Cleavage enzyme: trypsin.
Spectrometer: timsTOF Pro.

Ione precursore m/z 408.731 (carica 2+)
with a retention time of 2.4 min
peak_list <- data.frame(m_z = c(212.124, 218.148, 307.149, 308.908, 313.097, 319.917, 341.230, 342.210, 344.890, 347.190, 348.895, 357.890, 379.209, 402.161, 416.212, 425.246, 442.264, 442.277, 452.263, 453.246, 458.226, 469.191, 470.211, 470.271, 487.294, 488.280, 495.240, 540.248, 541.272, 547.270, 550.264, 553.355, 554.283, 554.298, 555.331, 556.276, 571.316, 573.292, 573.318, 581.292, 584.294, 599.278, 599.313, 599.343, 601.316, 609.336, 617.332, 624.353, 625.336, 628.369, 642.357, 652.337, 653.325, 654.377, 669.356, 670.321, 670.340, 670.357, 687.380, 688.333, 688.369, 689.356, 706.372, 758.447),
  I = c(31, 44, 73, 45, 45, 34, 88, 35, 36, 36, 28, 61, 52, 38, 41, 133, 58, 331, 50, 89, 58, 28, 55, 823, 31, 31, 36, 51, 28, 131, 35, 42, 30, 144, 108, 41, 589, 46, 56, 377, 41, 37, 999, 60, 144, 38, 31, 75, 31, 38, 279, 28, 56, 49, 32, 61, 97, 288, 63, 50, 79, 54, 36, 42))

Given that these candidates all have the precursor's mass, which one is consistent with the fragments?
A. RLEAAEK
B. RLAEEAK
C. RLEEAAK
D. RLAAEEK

Final answer: B, RLAEEAK. How many b and y ions match? 4 for A, 7 for B, 4 for C and 3 for D.

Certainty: 95%
Interpreted peaks: y2 at 218.148 | y3 at 347.190 | y5 at 547.270 | b3 at 341.230 | b4 at 470.271 | b5 at 599.313 | b6 at 670.357 | y4-H2O at 458.226 | y6-H2O at 642.357 | b4-H2O at 452.263 | b4-NH3 at 453.246 | b6-H2O at 652.337 | b6-NH3 at 653.325 | a4 at 442.277 | a5 at 571.316